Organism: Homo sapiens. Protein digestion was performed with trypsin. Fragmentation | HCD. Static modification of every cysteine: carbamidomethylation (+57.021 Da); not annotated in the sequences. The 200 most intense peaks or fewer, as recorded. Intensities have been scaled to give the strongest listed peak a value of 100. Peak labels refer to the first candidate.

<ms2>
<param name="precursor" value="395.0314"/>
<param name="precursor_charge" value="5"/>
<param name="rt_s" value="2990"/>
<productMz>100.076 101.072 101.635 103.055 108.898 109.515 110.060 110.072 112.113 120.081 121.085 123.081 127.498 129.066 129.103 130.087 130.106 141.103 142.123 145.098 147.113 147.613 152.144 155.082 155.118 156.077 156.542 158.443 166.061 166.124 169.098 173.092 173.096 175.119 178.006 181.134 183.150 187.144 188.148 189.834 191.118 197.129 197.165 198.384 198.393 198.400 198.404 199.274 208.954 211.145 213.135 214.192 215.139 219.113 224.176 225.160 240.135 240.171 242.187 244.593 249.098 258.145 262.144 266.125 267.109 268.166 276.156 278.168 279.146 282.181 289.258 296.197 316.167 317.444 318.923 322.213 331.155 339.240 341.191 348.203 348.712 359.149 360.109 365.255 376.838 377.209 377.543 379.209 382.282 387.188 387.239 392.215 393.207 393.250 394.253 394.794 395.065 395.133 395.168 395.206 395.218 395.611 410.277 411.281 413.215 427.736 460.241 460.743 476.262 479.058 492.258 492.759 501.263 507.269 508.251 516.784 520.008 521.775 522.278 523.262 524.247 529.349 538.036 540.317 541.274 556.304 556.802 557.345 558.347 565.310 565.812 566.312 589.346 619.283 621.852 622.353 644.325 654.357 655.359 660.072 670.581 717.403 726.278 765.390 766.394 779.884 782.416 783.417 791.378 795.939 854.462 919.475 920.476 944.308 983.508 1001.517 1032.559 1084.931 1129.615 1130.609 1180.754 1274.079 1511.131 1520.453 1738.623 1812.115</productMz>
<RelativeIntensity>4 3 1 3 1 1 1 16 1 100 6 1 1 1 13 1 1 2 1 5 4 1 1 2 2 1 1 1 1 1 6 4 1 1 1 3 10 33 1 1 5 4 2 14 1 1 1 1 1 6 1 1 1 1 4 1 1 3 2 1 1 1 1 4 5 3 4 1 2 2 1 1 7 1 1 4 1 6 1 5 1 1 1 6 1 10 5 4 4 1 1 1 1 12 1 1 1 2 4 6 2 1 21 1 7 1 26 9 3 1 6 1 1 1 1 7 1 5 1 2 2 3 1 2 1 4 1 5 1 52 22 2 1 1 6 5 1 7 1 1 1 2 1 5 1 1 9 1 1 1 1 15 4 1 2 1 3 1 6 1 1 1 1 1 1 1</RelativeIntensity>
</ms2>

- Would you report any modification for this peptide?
  No, none.

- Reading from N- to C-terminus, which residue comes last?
  The residue is lysine (K).

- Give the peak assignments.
  y1 +K 147.113
y2 +E 276.156
y3 +H 413.215
y4 +Q 541.274
y5 +L 654.357
y6 +Q 782.416
y7 +H 919.475
y7²⁺ 460.241
y8 +I 1032.559
y8²⁺ 516.784
y9 +P 1129.615
y9²⁺ 565.310
y9³⁺ 377.209
y10²⁺ +I 621.852
b2 +KL 242.187
b3 +P 339.240
b4 +A 410.277
b5 +F 557.345
y1-H2O 129.103
y1-NH3 130.087
y2-H2O 258.145
y3-H2O 395.206
y4-H2O 523.262
y4-NH3 524.247
y6-NH3 765.390
y9-H2O²⁺ 556.304
b2-H2O 224.176
b2-NH3 225.160
b3-NH3 322.213
b4-NH3 393.250
b4-NH3²⁺ 197.129
b5-NH3 540.317
a2 214.192
a4 382.282
a5 529.349
internal PA-CO 141.103
internal AT-CO 145.098
internal AT-H2O 155.082
internal PA 169.098
internal AT 173.092
internal LP-CO 183.150
internal TI-CO 187.144
internal AF-CO 191.118
internal LP 211.145
internal TI 215.139
internal AF 219.113
internal HE-H2O 249.098
internal HQ 266.125
internal HE 267.109
internal LPA 282.181
internal PAF 316.167
internal PIH 348.203
internal IHQ 379.209
internal QHE 395.168
internal PIHQ 476.262
internal HQLQ 507.269
internal LQHE 508.251
internal PIHQL 589.346
internal PIHQLQ 717.403
Q immonium 101.072
H immonium 110.072
F immonium 120.081
F immonium isotope 121.085
y1-H2O isotope 130.106
internal TI-CO isotope 188.148
y9³⁺ isotope 377.543
b4-NH3 isotope 394.253
b4 isotope 411.281
y7²⁺ isotope 460.743
y9-H2O²⁺ isotope 556.802
b5 isotope 558.347
y9²⁺ isotope 565.812
y9²⁺ 2nd isotope 566.312
y10²⁺ isotope 622.353
y5 isotope 655.359
y6-NH3 isotope 766.394
y6 isotope 783.417
y7 isotope 920.476
y9 isotope 1130.609

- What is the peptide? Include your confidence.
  {"KLPAFATIPIHQLQHEK": 0.99}

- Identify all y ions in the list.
  y1, y2, y3, y4, y5, y6, y7, y8, y9 and y10.

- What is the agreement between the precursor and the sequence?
  Calculated m/z 395.0293 implies an error of +5.3 ppm.

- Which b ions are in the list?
  b2, b3, b4 and b5.

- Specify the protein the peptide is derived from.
  E3 ubiquitin-protein ligase ZNF598 (ZNF598, Q86UK7), residues 80 to 96.